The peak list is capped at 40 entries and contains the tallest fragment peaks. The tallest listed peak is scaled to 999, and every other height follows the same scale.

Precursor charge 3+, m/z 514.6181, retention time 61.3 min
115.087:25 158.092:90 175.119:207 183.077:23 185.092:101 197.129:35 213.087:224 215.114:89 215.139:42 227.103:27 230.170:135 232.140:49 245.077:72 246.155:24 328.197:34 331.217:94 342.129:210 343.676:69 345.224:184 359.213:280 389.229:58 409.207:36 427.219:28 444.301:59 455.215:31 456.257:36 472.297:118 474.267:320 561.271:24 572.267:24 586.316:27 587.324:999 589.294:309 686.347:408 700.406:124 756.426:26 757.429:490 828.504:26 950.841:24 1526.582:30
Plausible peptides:
1. [TMT6plex]-EIDIGVPDEIGR (99%)
Elemental formula: C64[13C]4H113N16[15N]O23
Monoisotopic mass: 1540.8300 Da
Precursor error: +1.6 ppm
Explained intensity: 92%
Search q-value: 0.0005
Source protein: AAA ATPase cdc48 (KIW84_031612, A0A9D4XVS1)
Residues: 370-381
Neutral mass: 1540.832 Da
Ion assignments:
y1-NH3: 158.09
y1: 175.12
int(PD-CO): 185.09
int(VP): 197.13
int(PD): 213.09
y2-NH3: 215.11
whole tag: 230.17
y2: 232.14
int(DE): 245.08
y3-NH3: 328.20
a1: 331.22
int(PDE): 342.13
y6 2+: 343.68
y3: 345.22
b1: 359.21
a2: 444.30
int(PDEI): 455.22
y4-H2O: 456.26
b2: 472.30
y4: 474.27
y5-NH3: 572.27
b3: 587.32
y5: 589.29
y6: 686.35
b4: 700.41
b5: 757.43

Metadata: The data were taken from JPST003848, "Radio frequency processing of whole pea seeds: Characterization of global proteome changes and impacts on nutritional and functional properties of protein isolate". organism=Lathyrus oleraceus subsp. oleraceus. The sample: material: seed protein isolate. Proteolytic enzyme: trypsin. Instrument = Q Exactive; fragmentation = HCD.